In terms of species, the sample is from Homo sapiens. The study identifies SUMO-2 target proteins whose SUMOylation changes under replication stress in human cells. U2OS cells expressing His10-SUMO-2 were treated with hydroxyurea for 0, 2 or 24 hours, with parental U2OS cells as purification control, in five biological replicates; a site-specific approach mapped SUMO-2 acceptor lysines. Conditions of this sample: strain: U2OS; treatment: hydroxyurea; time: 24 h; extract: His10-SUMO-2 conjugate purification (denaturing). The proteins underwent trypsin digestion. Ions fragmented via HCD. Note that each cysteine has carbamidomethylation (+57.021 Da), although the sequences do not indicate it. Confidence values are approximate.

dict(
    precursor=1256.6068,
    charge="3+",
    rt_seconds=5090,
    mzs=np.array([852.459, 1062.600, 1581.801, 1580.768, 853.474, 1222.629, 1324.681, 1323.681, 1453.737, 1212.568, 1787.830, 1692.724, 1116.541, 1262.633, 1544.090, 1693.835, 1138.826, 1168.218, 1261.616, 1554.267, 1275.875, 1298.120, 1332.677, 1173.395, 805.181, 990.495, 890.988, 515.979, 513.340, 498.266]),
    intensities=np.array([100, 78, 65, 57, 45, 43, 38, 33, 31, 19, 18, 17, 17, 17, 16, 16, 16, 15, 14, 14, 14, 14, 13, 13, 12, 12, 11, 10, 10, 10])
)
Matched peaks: 852.459: y7; 1062.600: y9; 1222.629: y10; 1323.681: y11; 1580.768: y14; 1693.835: y15; 990.495: y18^2; 1261.616: b11; 1332.677: b12; 1787.830: b15; 1324.681: y11 13C
Interpretation: FATNEAIQRTEAYEYAQSLGAETCPLPSFQVFK via the M+1 peak 85%
Formula: C169H252N42O54S
Calculated monoisotopic mass: 3765.7985 Da
Intensity explained: 54%
Backbone bonds with an ion: 9 of 32
Source protein: Protein transport protein Sec16A (SEC16A, O15027)
Protein positions: 1774-1806
Precursor neutral mass: 3766.799 Da (M+1 peak)
Residues the ladder does not order: F1-E11, Y13-Y15, A16-S18, G20-E22, P25-L26, P27-K33